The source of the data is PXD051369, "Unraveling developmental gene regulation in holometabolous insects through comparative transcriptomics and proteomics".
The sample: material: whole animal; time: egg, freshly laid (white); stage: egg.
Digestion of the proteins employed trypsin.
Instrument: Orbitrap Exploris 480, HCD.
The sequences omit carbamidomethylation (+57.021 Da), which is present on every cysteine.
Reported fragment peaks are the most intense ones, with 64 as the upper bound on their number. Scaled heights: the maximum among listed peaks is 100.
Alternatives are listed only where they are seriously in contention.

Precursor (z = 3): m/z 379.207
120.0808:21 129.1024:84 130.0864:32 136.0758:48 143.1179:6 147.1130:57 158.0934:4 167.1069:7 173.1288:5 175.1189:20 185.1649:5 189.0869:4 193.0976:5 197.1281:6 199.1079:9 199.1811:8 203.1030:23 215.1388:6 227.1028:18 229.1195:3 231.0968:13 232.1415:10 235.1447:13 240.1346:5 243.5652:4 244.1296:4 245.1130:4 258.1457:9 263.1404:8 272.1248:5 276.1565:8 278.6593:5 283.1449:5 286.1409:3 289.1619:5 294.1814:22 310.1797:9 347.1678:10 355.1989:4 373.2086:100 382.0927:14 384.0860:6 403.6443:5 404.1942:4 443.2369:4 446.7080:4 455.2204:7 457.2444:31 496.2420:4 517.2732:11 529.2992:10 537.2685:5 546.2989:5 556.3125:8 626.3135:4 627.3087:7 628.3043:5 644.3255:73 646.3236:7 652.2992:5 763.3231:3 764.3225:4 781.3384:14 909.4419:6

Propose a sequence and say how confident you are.
IIKEDNFEK
Assignment confidence: 90%

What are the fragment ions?
120.0808,immonium F
129.1024,y1-18
130.0864,y1-17
147.1130,y1
199.1811,a2
258.1457,y2-18
276.1565,y2
446.7080,y7-17^2
455.2204,y7^2
537.2685,y4
652.2992,y5
763.3231,y6-18
781.3384,y6
909.4419,y7

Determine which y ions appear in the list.
y1, y2, y4, y5, y6 and y7.

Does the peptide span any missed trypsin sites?
The missed-cleavage count is 1, with no cut after K3.